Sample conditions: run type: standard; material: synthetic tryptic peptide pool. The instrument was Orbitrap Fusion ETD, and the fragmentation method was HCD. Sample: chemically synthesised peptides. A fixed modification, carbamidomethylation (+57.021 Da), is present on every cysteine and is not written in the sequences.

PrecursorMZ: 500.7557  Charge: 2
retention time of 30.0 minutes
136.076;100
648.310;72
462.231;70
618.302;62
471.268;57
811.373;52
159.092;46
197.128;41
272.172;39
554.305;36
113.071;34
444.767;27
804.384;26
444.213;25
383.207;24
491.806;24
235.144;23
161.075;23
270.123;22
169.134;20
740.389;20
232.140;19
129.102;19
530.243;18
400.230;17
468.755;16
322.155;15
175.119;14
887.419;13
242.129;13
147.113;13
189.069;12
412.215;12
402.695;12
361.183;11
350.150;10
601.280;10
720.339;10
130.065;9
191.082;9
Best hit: no reliable match
Neutral mass: 999.497 Da